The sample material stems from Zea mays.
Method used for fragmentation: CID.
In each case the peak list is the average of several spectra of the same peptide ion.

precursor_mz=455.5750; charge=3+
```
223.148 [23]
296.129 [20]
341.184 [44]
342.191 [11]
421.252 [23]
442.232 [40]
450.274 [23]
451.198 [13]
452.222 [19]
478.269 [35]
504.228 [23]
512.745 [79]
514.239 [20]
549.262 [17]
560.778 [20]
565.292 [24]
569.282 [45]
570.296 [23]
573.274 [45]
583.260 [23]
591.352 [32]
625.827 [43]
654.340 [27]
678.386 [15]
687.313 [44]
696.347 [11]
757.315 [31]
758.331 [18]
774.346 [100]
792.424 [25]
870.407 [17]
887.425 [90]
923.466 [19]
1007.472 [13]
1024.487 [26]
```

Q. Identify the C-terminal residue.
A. K, lysine.

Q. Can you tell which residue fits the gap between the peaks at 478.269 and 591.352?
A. The gap amounts to 113.083; the matching residue is leucine or isoleucine (L/I) at residue mass 113.084.

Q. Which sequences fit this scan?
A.
1. GGLLHISNMTHGK (almost certain, 99%)

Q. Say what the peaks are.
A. y3 341.184; y4 442.232; y5 573.274; y6 687.313; y7 774.346; y8 887.425; y9++ 512.745; y10++ 569.282; y11++ 625.827; y12++ 654.340; b5 478.269; b6 591.352; b7 678.386; b8 792.424; b9 923.466; y7-NH3 757.315; y8-NH3 870.407; y9-NH3++ 504.228; y10-NH3++ 560.778; b10-NH3 1007.472; a5 450.274; int THG 296.129; int GLLH 421.252; int HISN 452.222; y3 iso1 342.191; y7-NH3 iso1 758.331

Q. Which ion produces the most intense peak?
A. m/z 774.346 is due to y7, that is, the last 7 residues (SNMTHGK), charge 1+.

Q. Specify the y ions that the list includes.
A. y3, y4, y5, y6, y7, y8, y9, y10, y11 and y12.

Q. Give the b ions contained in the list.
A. b5, b6, b7, b8 and b9.